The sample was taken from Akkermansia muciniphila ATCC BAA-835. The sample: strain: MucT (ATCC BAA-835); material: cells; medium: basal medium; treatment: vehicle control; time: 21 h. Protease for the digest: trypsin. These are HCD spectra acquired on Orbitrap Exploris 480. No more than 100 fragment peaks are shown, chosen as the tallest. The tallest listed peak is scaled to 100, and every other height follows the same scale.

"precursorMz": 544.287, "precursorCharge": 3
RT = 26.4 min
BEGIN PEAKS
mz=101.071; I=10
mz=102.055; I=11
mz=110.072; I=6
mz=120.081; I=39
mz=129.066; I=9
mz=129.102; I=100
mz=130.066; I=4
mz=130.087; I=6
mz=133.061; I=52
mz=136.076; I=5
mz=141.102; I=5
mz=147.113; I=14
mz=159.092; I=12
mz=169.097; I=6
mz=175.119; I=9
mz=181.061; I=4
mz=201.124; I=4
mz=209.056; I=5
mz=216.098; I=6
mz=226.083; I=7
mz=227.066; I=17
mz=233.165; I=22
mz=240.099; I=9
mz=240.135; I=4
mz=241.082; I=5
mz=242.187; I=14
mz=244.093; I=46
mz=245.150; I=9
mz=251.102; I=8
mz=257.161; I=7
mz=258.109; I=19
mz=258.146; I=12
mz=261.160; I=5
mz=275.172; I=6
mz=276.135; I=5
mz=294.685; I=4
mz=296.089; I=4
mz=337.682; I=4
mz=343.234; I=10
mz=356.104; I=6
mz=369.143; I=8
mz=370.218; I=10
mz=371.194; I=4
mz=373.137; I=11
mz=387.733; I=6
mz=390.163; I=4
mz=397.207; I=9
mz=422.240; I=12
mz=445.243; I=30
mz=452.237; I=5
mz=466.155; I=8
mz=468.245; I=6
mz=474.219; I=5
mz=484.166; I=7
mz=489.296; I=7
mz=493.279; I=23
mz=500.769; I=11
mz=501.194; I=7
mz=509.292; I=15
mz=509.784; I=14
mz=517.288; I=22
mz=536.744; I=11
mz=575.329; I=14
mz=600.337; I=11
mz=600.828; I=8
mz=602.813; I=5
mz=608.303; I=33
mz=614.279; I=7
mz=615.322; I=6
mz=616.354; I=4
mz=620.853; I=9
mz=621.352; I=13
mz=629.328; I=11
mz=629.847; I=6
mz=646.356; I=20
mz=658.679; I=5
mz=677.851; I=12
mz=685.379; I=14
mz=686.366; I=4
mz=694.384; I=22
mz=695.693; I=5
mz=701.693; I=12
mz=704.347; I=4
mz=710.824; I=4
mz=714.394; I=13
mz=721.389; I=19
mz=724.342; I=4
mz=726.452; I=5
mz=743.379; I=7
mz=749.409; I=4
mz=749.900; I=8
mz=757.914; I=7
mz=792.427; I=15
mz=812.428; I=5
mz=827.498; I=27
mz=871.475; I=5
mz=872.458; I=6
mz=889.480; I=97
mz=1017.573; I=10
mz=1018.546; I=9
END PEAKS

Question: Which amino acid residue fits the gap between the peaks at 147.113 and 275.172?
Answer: A residue mass of 128.059, that of glutamine (Q), matches the observed gap of 128.059.

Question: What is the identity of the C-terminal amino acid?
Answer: It is lysine (K).

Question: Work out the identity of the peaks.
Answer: 129.102 = y1-H2O, 889.480 = y8, 244.093 = b2, 120.081 = immonium F, 608.303 = y5, 445.243 = y8²⁺, 493.279 = y4, 694.384 = y12²⁺, 258.109 = int(QE), 721.389 = y6, 227.066 = b2-NH3, 792.427 = y7, 509.292 = y9²⁺, 147.113 = y1, 685.379 = y12-H2O²⁺, 242.187 = int(LK), 621.352 = y11-NH3²⁺, 258.146 = y2-NH3, 422.240 = y3, 373.137 = b3, 102.055 = immonium E, 101.071 = immonium Q, 1017.573 = y9, 240.099 = int(QE-H2O), 397.207 = int(PALD), 620.853 = y11-H2O²⁺, 749.900 = y13-NH3²⁺, 501.194 = b4, 484.166 = b4-NH3, 226.083 = b2-H2O, 614.279 = b5, 257.161 = y2-H2O, 275.172 = y2, 872.458 = y8-NH3, 130.087 = y1-NH3, 468.245 = int(PALDA), 169.097 = int(PA), 216.098 = a2, 276.135 = int(FQ), 871.475 = y8-H2O, 141.102 = int(PA-CO), 749.409 = y13-H2O²⁺, 371.194 = int(EQL)

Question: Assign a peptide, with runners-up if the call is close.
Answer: DQEQLKPALDAFQK (prob. 99%)

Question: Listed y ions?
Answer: y1, y2, y3, y4, y5, y6, y7, y8, y9 and y12.

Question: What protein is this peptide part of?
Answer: Peptidyl-prolyl cis-trans isomerase (Amuc_1282, B2URM2), residues 95 to 108.